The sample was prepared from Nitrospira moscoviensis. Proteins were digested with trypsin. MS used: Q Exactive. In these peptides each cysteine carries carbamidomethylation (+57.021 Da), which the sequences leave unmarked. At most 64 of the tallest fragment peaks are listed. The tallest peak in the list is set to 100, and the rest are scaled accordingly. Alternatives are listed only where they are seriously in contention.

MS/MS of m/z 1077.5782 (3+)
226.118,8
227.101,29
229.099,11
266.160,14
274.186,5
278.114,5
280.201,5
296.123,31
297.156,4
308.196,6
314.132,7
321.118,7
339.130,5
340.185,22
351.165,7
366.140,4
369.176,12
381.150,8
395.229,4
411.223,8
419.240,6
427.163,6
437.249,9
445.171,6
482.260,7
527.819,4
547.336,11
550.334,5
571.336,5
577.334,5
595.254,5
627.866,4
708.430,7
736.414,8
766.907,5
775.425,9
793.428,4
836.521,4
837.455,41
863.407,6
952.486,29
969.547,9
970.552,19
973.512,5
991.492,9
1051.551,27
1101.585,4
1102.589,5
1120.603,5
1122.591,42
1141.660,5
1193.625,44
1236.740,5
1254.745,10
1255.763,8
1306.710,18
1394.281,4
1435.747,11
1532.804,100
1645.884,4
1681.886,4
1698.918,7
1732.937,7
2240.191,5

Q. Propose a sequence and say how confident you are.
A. ESPMPAIHKPPISLSLPELAAVDTWLYVR [confident, 99%]

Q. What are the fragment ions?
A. 227.10 int PE; 229.10 int PM; 266.16 int HK; 274.19 y_2; 296.12 b_3-H2O; 308.20 int PPI; 314.13 b_3; 340.19 int LPE; 395.23 int PPIS; 411.22 int PELA; 419.24 y_6^2; 427.16 b_4-H2O; 437.25 y_3; 445.17 b_4; 482.26 int PELAA; 547.34 int PAIHK; 550.33 y_4; 595.25 b_6-H2O; 736.41 y_5; 766.91 y_13^2; 793.43 b_15^2; 837.46 y_6; 863.41 b_8; 952.49 y_7; 991.49 b_9; 1051.55 y_8; 1120.60 y_20^2; 1122.59 y_9; 1193.63 y_10; 1306.71 y_11; 1435.75 y_12; 1532.80 y_13; 1645.88 y_14; 1681.89 b_16-NH3; 1698.92 b_16; 1732.94 y_15; 2240.19 y_20

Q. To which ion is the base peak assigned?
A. m/z 1532.804: y_13, the last 13 residues (PELAAVDTWLYVR), charge 1+.

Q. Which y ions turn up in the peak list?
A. y2, y3, y4, y5, y6, y7, y8, y9, y10, y11, y12, y13, y14, y15 and y20.

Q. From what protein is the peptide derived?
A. Putative dihem cytochrome c (NITMOv2_3642, A0A0K2GGR8), residues 254 to 282.